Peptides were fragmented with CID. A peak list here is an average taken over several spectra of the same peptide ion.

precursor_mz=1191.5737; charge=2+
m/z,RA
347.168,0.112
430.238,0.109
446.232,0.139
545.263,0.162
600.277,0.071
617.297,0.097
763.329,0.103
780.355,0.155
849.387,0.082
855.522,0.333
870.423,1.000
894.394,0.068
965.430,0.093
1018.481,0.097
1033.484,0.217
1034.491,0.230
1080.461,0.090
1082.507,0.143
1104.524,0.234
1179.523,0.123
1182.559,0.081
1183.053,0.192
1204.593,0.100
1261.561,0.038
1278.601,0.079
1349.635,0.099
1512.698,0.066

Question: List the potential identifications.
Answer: FAGAVGNYNADVVAYPEVDWPK (prob. 0.99)

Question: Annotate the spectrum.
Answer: 430.238 = y3 | 545.263 = y4 | 870.423 = y7 | 1033.484 = y8 | 1104.524 = y9 | 1018.481 = y18^2+ | 1082.507 = y20^2+ | 347.168 = b4 | 446.232 = b5 | 617.297 = b7 | 780.355 = b8 | 894.394 = b9 | 965.430 = b10 | 1080.461 = b11 | 1179.523 = b12 | 1278.601 = b13 | 1349.635 = b14 | 1512.698 = b15 | 600.277 = b7-17 | 763.329 = b8-17 | 1261.561 = b13-17 | 1182.559 = parent-18^2+ | 1183.053 = parent-17^2+ | 1034.491 = y8 13C

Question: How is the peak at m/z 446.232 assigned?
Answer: Peak m/z 446.232 -> b5: the first 5 residues (FAGAV), charge 1+.

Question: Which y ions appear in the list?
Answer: y3, y4, y7, y8, y9, y18 and y20.

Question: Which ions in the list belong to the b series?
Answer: b4, b5, b7, b8, b9, b10, b11, b12, b13, b14 and b15.